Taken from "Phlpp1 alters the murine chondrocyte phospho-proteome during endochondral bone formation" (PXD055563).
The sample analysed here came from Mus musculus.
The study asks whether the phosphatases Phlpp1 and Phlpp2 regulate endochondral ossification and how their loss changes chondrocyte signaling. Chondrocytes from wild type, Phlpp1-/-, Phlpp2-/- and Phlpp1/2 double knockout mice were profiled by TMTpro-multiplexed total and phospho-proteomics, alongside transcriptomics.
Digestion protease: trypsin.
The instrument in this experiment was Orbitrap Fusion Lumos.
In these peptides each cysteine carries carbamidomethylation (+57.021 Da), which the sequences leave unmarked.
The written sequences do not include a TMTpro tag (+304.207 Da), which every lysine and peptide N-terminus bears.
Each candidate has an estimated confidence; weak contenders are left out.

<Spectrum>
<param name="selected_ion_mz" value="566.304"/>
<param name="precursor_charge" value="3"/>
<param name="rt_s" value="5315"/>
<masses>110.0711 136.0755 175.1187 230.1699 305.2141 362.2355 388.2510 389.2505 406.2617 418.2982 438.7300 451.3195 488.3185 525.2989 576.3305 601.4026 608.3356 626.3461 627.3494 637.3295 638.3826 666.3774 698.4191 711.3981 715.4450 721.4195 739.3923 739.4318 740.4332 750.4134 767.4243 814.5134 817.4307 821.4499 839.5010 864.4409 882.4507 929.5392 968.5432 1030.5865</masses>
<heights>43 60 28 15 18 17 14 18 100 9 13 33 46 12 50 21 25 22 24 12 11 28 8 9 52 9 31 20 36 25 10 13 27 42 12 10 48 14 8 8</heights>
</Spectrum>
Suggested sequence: GVDYHALLDAYR [very strong, 99%]
Mods: only the fixed ones
Calculated mass: 1695.8905 Da
Explained intensity: 35%
Source protein: Deoxyhypusine synthase (Dhps, Q3TXU5)
Position in protein: 39-50
Interpreted peaks:
175.1187 y1
637.3295 y5
750.4134 y6
821.4499 y7
362.2355 b1
576.3305 b3
739.3923 b4
438.7300 b5^2
711.3981 a4
110.0711 imm. H
136.0755 imm. Y
305.2141 cleaved tag
Probable co-eluting peptide: TPYTDVNIVTIR (3+, m/z 565.99): y3 389.2505, y4 488.3185, y5 601.4026, b3 666.3774, y6 715.4450, b4 767.4243, y7 814.5134, b5 882.4507, y8 929.5392, y9 1030.5865